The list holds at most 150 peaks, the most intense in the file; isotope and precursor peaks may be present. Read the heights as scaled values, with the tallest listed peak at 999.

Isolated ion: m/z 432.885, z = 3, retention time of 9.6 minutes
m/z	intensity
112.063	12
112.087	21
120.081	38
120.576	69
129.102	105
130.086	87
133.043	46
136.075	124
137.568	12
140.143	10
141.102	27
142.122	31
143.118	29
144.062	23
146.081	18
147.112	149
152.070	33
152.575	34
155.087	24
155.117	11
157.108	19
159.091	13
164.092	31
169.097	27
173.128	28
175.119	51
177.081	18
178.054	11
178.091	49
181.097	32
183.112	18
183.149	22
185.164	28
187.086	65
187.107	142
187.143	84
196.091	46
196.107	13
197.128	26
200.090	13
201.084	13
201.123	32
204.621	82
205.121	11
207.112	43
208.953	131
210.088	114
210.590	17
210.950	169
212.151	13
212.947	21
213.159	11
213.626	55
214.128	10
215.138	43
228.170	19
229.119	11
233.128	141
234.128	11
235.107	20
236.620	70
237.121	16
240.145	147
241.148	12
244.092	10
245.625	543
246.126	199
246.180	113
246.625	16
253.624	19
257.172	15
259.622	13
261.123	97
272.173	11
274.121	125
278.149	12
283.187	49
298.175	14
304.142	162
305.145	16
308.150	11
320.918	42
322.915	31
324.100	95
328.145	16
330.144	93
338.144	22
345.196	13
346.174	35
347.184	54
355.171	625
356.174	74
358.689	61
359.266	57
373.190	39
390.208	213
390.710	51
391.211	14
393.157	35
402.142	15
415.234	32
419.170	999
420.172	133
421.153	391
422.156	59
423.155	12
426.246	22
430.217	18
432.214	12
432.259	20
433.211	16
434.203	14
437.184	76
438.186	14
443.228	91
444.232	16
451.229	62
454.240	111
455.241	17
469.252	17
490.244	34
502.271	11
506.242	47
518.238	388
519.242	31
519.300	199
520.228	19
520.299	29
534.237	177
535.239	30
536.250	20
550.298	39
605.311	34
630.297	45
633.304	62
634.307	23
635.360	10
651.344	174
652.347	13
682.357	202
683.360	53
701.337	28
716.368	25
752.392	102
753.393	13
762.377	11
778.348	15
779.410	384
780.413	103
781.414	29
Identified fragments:
m/z 147.112: y1 +K
m/z 246.180: y2 +V
m/z 359.266: y3 +I
m/z 519.300: y4 +C[+57.0215]
m/z 682.357: y5 +Y
m/z 779.410: y6 +P
m/z 390.208: y6 2+
m/z 304.142: b2 +RM[+15.9949]
m/z 152.575: b2 2+
m/z 419.170: b3 +D
m/z 210.088: b3 2+
m/z 518.238: b4 +V
m/z 259.622: b4 2+
m/z 308.150: b5 2+ +P
m/z 778.348: b6 +Y
m/z 129.102: y1-H2O
m/z 130.086: y1-NH3
m/z 228.170: y2-H2O
m/z 502.271: y4-NH3
m/z 762.377: y6-NH3
m/z 240.145: b2-CH4SO
m/z 144.062: b2-NH3 2+
m/z 355.171: b3-CH4SO
m/z 402.142: b3-NH3
m/z 201.084: b3-H2O 2+
m/z 454.240: b4-CH4SO
m/z 490.244: a4
m/z 373.190: int. C[+57.0215]IV
m/z 421.153: int. PYC[+57.0215]
m/z 437.184: int. YC[+57.0215]I
m/z 534.237: int. PYC[+57.0215]I
m/z 536.250: int. YC[+57.0215]IV
m/z 633.304: int. PYC[+57.0215]IV
m/z 112.087: immonium R-NH3
m/z 133.043: immonium C(cam)
m/z 136.075: immonium Y
m/z 210.590: b3 2+ M+1
m/z 241.148: b2-CH4SO M+1
m/z 305.145: b2 M+1
m/z 356.174: b3-CH4SO M+1
m/z 390.710: y6 2+ M+1
m/z 391.211: y6 2+ M+2
m/z 420.172: b3 M+1
m/z 422.156: int. PYC[+57.0215] M+1
m/z 423.155: int. PYC[+57.0215] M+2
m/z 438.186: int. YC[+57.0215]I M+1
m/z 455.241: b4-CH4SO M+1
m/z 519.242: b4 M+1
m/z 520.299: y4 M+1
m/z 535.239: int. PYC[+57.0215]I M+1
m/z 634.307: int. PYC[+57.0215]IV M+1
m/z 683.360: y5 M+1
m/z 780.413: y6 M+1
m/z 781.414: y6 M+2
ID: RM[+15.9949]DVPYC[+57.0215]IVK
Estimated confidence: near certain
Calculated mass: 1295.6366 Da
Share of listed intensity explained: 57%
Bonds covered: 8 of 9
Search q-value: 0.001
Source protein: Large ribosomal subunit protein eL8 (rpl7a, Q54ZD1)
Position in protein: 195-204
Protein's organism: Dictyostelium discoideum
Precursor neutral mass: 1295.633 Da

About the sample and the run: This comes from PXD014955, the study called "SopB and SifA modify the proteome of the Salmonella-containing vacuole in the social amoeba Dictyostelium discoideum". Species listed for the study: Dictyostelium discoideum and Salmonella enterica subsp. enterica serovar Typhimurium str. 14028S. Sample details: fraction: gel slice 7. Protein digestion was performed with trypsin. MS2 spectra: HCD, acquired on Q Exactive.